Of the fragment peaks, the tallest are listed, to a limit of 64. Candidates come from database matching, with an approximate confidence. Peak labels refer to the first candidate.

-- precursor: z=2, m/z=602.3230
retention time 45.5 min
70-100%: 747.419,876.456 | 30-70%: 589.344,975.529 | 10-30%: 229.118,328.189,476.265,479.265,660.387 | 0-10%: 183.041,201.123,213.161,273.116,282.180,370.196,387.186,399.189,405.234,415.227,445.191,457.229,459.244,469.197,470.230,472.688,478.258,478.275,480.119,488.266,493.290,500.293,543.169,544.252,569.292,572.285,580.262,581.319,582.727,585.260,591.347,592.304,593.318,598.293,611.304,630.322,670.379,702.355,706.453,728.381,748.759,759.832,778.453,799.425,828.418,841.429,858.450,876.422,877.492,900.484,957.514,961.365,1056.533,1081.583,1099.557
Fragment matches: 201.123 (a2), 213.161 (internal LV), 229.118 (b2), 328.189 (b3), 387.186 (internal VESA), 405.234 (y3), 457.229 (b4), 459.244 (y4-NH3), 476.265 (y4), 479.265 (y9-H2O++), 488.266 (y9++), 544.252 (b5), 589.344 (y5), 593.318 (p-H2O++), 660.387 (y6), 728.381 (b7), 747.419 (y7), 799.425 (b8), 858.450 (y8-H2O), 876.456 (y8), 957.514 (y9-H2O), 975.529 (y9)
Putative peptide: DLVESALAMVR, probability 99%
Modified residues: none; Molecular formula: C51H90N14O17S; Theoretical neutral mass: 1202.6329 Da; Precursor mass error: -1.2 ppm; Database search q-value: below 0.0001; From protein: ATP-dependent protease ATPase subunit HslU (hslU, B8GW06); Species: Caulobacter vibrioides; Precursor neutral mass: 1202.631 Da; Residues the ladder does not order: D1-L2, M9-R11

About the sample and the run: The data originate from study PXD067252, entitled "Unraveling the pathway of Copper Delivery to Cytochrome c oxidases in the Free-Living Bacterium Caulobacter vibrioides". The biological material was derived from Caulobacter vibrioides NA1000. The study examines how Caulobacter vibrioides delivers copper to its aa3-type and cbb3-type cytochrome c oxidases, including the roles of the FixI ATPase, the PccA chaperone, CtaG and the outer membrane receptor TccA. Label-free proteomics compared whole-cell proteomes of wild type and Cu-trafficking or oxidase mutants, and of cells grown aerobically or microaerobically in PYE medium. Sample conditions: strain: NA1000; material: whole cells. Enzyme: trypsin. Measurements were performed with timsTOF Pro as the instrument.